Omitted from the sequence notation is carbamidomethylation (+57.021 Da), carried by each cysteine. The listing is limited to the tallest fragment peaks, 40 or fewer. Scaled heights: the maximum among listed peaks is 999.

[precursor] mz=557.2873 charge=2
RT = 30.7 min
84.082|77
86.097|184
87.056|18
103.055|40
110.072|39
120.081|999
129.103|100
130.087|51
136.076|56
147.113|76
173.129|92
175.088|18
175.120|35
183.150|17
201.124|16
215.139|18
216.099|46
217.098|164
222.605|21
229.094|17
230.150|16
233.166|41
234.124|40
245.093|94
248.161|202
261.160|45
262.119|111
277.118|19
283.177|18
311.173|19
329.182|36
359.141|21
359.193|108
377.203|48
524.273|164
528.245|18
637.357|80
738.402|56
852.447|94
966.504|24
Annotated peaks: imm(K-NH3) = 84.082; imm(L/I) = 86.097; imm(N) = 87.056; imm(F) = 120.081; y1-H2O+ = 129.103; y1-NH3+ = 130.087; y1+ = 147.113; internal TL = 215.139; internal NT = 216.099; internal NN = 229.094; y2-H2O+ = 230.150; internal LF-CO = 233.166; a2+ = 234.124; b2-NH3+ = 245.093; y2+ = 248.161; internal LF = 261.160; b2+ = 262.119; internal FE = 277.118; internal NTL-H2O = 311.173; internal NTL = 329.182; y3-H2O+ = 359.193; y3+ = 377.203; y4+ = 524.273; y5+ = 637.357; y6+ = 738.402; y7+ = 852.447
Assignment: FNNTLFETK (99%)
PTMs: none; Formula: C51H76N12O16; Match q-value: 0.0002; Protein: homogentisate 1,2-dioxygenase (SMACR_00712, A0A8S8ZWT7); Neutral mass: 1112.560 Da; Order not shown by the fragments: F1-N2

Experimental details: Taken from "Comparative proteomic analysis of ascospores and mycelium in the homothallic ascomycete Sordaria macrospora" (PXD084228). The analysed material came from Sordaria macrospora. Sample conditions: genotype: wild type; medium: SWG medium. Digested with trypsin. Instrument = Q Exactive HF; fragmentation = HCD.